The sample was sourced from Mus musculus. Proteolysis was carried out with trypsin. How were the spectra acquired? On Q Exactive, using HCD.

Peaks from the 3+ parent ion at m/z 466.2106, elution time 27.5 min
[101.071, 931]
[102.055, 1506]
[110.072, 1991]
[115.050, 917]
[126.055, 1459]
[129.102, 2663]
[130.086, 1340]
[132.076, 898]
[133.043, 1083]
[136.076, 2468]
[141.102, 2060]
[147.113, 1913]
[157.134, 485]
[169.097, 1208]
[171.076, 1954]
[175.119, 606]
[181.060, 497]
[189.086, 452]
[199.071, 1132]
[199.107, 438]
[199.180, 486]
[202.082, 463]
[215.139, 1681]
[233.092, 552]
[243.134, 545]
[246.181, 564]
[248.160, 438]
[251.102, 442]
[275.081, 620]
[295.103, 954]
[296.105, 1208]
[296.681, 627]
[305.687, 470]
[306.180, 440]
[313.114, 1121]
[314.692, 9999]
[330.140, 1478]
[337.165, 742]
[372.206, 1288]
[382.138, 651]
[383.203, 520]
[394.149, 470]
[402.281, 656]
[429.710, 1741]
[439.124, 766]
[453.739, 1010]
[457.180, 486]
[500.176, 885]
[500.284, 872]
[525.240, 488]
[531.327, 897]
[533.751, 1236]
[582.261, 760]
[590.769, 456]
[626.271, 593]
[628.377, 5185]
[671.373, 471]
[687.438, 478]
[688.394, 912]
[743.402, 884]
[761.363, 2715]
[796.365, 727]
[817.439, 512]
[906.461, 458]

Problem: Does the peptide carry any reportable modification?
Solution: Yes, the following: carbamidomethylation on C4.

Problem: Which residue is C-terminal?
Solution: Lysine (K)

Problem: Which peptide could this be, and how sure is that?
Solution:
1) ESNC[Carbamidomethyl]YDPERVK: 0.99

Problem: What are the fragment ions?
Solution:
314.692: y5++
628.377: y5+
129.102: y1-H2O+
136.076: immonium Y
147.113: y1+
102.055: a1+
130.086: y1-NH3+
372.206: y6++
533.751: y8++
199.071: b2-H2O+
313.114: b3-H2O+
133.043: immonium C(cam)
453.739: y7++
531.327: y4+
743.402: y6+
439.124: int C[Carbamidomethyl]YD
582.261: y9-NH3++
402.281: y3+
275.081: int NC[Carbamidomethyl]
246.181: y2+
383.203: int PER
525.240: y8-NH3++
305.687: y5-H2O++
202.082: int SN
906.461: y7+
590.769: y9++
189.086: a2+
306.180: y5-NH3++